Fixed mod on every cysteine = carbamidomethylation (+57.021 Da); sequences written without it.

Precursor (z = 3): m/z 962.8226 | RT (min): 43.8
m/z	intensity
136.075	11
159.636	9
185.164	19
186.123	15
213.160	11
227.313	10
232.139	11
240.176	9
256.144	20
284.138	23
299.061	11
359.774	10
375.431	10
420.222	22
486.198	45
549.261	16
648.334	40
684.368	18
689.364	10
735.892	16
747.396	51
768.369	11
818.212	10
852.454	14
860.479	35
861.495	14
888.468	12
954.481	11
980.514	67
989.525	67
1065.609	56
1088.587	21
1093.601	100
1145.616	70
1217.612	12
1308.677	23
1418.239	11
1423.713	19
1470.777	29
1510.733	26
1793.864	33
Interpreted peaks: 232.139 [y2+]; 420.222 [y4+]; 549.261 [y5+]; 648.334 [y6+]; 747.396 [y7+]; 860.479 [y8+]; 989.525 [y9+]; 1088.587 [y10+]; 1145.616 [y11+]; 1308.677 [y12+]; 1423.713 [y13+]; 1510.733 [y14+]; 1793.864 [y16+]; 213.160 [b2+]; 684.368 [b6+]; 852.454 [b8+]; 980.514 [b9+]; 1093.601 [b10+]; 185.164 [a2+]; 1065.609 [a10+]; 256.144 [int(PW-CO)]; 284.138 [int(PW)]; 486.198 [int(PWSD)]; 136.075 [imm. Y]
Ranking: {"VIAERDPAQLPWSDYGVEIVVESTGR": 0.99}
Mods: none; Molecular formula: C128H200N34O42; Calculated monoisotopic mass: 2885.4559 Da; Precursor mass error: -3.5 ppm; Intensity explained: 80%; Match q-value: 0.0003; Measured neutral mass: 2885.446 Da; Residues the ladder does not order: V1-I2, A3-D6, P7-A8, P11-W12, S23-T24, G25-R26

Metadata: The digestion used trypsin. Measured on Q Exactive HF (HCD).